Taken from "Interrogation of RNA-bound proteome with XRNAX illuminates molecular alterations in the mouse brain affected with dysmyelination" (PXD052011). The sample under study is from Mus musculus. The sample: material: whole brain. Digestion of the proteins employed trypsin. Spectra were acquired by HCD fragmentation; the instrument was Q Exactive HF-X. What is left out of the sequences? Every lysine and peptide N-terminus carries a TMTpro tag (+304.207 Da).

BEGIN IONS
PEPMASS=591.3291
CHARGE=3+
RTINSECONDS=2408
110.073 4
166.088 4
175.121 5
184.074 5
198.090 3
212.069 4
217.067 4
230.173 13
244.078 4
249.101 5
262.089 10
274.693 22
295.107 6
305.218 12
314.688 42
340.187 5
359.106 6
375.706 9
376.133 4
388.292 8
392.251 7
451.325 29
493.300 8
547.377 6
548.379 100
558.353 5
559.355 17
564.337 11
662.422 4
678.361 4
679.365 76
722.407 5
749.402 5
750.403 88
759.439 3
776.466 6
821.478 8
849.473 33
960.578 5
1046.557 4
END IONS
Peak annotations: y1 451.33, y2 548.38, y2++ 274.69, y3 662.42, y4 776.47, b1 392.25, b2 493.30, b3 564.34, b4 679.37, b5 750.40, b6 849.47, y4-NH3 759.44, b8-CH4SO 1046.56, a5 722.41, a6 821.48, internal M(ox)N 262.09, internal M(ox)NN 376.13, intact tag 305.22
First choice: STADAVM(ox)NNPK
How sure: 0.99
Not ruled out: none
PTMs: oxidation on M7
Chemical formula: C62[13C]14H128N16[15N]4O25S
Calculated mass: 1770.9431 Da
Error: +12.6 ppm
Explained intensity: 72%
Bonds covered: 10 of 10
Protein match: Hemoglobin subunit beta (HBB, P02070)
Residues: 48-58
Neutral mass: 1770.965 Da
Order not fixed by the main ion series: none